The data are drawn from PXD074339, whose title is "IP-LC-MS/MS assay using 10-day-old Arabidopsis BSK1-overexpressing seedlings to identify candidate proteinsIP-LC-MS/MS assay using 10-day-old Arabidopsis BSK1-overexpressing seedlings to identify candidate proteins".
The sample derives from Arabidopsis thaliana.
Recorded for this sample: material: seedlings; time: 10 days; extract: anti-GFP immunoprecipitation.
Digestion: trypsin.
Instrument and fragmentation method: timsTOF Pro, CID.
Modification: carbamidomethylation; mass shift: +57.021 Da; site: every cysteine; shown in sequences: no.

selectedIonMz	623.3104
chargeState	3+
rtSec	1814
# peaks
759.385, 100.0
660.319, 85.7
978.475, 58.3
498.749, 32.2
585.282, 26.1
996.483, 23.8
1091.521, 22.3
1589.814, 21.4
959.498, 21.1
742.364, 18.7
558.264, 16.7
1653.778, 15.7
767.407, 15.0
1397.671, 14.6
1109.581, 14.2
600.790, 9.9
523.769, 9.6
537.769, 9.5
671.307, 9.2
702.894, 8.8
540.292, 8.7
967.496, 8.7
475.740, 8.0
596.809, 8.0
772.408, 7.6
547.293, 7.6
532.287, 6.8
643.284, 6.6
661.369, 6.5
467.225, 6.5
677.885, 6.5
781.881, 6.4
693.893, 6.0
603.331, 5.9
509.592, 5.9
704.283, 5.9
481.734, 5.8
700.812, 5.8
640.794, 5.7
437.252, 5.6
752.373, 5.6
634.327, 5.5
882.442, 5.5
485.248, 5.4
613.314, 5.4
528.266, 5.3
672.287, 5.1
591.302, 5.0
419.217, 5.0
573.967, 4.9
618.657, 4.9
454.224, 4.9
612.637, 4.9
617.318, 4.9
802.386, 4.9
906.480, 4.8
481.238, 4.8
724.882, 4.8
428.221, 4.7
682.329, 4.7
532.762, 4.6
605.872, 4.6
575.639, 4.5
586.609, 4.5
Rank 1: SATTHSPLNSLVNENQR
Certainty: fairly confident
PTMs: none
Formula: C76H126N26O29
Precursor mass error: -4.8 ppm
Precursor neutral mass: 1866.909 Da
Peaks accounted for:
428.221  y7-NH3^2
498.749  b10^2
528.266  y9-H2O^2
585.282  b6
617.318  precursor-H2O^3
643.284  y5-NH3
660.319  y5
682.329  b7
742.364  y6-NH3
759.385  y6
882.442  y16-NH3^2
959.498  y8
978.475  b10-H2O
996.483  b10
1109.581  b11